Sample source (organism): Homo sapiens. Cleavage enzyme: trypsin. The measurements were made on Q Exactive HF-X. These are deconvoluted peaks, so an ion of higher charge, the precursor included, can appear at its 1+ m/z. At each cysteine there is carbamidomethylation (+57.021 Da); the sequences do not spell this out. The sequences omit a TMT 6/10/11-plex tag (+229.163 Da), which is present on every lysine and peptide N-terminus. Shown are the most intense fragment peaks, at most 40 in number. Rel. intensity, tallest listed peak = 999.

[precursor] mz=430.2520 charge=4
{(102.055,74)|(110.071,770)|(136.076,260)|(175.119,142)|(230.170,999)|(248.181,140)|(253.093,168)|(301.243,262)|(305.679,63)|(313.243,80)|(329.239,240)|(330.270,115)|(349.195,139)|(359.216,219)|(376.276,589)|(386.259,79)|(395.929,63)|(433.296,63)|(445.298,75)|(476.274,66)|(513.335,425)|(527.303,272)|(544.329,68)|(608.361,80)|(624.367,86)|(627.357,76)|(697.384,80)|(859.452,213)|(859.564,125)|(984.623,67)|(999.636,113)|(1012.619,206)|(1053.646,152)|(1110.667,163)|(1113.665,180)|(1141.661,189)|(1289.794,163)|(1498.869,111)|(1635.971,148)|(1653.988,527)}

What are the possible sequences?
VM(+15.99)DQKEHK (very high)

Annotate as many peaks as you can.
102.055 is E immonium; 110.071 is H immonium; 230.170 is tag ion; 301.243 is a1; 329.239 is b1; 376.276 is y1; 476.274 is b2; 513.335 is y2; 527.303 is b3-CH4SO; 624.367 is y3-H2O; 999.636 is y4; 1012.619 is b5-CH4SO; 1110.667 is y5-NH3; 1141.661 is b6-CH4SO

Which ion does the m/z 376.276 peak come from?
The m/z 376.276 peak is y1, meaning the last residue (K), charge 1+.

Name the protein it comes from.
Heterogeneous nuclear ribonucleoprotein D0 (HNRNPD, Q14103), residues 154 to 161.

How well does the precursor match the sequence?
The calculated m/z comes out at 430.2523, for an error of -0.7 ppm.

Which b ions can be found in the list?
b1 and b2.